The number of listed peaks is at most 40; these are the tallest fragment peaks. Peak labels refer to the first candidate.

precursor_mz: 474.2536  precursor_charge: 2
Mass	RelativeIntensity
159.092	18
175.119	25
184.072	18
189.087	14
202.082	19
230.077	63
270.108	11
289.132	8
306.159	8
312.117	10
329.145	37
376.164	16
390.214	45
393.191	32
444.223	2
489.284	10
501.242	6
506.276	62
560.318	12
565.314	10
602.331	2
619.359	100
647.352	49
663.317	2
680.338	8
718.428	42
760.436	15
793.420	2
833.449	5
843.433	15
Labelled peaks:
mz,ion
175.119,y1
306.159,y2
393.191,y3
506.276,y4
619.359,y5
718.428,y6
833.449,y7
230.077,b2
329.145,b3
289.132,y2-NH3
376.164,y3-NH3
602.331,y5-NH3
312.117,b3-NH3
202.082,a2
Plausible peptides:
1. NDVLISMR - 99%
Precursor mass error: +2.2 ppm
Observed mass: 946.493 Da

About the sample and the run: Sample from Salmo salar. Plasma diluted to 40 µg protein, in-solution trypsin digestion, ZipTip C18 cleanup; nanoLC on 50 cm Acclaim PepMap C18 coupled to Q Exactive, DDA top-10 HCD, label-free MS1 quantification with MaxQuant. Experimental condition: material: blood plasma. Protein cleavage by trypsin. Run on Q Exactive.